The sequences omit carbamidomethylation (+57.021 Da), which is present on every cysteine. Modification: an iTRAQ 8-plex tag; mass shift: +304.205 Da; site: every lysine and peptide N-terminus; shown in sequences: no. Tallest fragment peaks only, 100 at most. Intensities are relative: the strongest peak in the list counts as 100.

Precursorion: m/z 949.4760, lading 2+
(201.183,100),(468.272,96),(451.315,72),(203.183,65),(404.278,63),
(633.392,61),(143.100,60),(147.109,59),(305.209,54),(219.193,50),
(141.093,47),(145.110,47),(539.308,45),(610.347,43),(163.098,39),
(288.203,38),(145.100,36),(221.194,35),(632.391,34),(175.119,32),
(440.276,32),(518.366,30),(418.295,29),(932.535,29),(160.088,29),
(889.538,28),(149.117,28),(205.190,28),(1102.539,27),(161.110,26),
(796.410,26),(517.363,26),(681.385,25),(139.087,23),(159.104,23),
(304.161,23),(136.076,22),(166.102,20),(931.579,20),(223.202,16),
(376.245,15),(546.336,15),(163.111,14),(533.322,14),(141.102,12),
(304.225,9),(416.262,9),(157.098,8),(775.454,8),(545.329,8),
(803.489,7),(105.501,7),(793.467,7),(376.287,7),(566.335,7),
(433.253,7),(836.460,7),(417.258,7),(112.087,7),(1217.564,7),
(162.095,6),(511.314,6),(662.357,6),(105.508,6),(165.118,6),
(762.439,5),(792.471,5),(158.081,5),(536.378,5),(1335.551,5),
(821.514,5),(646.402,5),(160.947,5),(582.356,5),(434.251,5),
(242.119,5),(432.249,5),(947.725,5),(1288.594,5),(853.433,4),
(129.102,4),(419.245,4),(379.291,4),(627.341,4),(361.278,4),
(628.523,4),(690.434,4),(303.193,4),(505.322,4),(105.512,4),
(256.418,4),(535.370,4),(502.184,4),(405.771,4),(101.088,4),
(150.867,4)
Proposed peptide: YAAAN[Deamidated]GMGYQDK, near certain, 99%
Theoretical neutral mass: 1896.9501 Da
Precursor mass error: -6.7 ppm
Bond coverage: 8 of 11
Source protein: Photosystem II reaction center Psb28 protein (psb28, B0JI67)
Protein positions: 108-119
Organism: Microcystis aeruginosa
Precursor neutral mass: 1896.937 Da
Residues whose order the peaks leave open: M7-Q10
Peak annotations:
468.272  b1
451.315  y1
305.209  whole tag
539.308  b2
610.347  b3
440.276  a1
1102.539  y7
796.410  b5
681.385  b4
136.076  Y immonium
566.335  y2
1217.564  y8
511.314  a2
582.356  a3
1288.594  y9
853.433  b6

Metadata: The sample material stems from Microcystis aeruginosa. Sample conditions: strain: FACHB-905; material: cells; medium: BG-11 with varied phosphorus; time: 7 days; mixed conditions: phosphorus 5.4 mg/L (2 replicates), 0.054 mg/L (3 replicates), 0 mg/L (3 replicates); fraction: SCX fraction 7. Enzyme used for proteolysis: trypsin. Spectra from Q Exactive HF, fragmentation method HCD.